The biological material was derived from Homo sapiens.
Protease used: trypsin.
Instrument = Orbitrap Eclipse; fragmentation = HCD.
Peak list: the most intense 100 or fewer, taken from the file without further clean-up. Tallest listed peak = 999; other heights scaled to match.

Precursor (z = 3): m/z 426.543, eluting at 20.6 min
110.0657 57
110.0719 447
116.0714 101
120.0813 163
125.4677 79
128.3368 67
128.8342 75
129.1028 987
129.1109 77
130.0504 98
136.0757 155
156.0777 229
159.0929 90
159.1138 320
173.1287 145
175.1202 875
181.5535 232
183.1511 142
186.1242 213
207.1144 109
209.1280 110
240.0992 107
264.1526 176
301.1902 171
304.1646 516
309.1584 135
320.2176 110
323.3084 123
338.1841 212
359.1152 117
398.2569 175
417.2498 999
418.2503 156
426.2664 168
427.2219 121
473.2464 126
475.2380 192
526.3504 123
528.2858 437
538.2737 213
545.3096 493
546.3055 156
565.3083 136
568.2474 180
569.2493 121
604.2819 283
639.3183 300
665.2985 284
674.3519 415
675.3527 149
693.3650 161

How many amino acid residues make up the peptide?
Peptide length = 11 residues.

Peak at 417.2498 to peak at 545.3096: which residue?
The residue matching the gap of 128.0598 is glutamine (Q), residue mass 128.0586.

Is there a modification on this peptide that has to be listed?
No modifications to list.

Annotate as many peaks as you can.
y(1) +R 175.1202
y(2) +E 304.1646
y(3) +L 417.2498
y(3)^2 209.1280
y(4) +Q 545.3096
y(5) +E 674.3519
b(2) +GK 186.1242
b(5) +MSA 475.2380
b(6) +E 604.2819
y(4)-NH3 528.2858
y(4)-H2O^2 264.1526
prec^2 639.3183
y(3)+i 418.2503
y(5)+i 675.3527

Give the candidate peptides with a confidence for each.
GKMSAEEQLER
Probability correct: 0.99
Lower-ranked matches: nothing close

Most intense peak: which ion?
The signal at m/z 417.2498 corresponds to y(3), namely the last 3 residues (LER), charge 1+.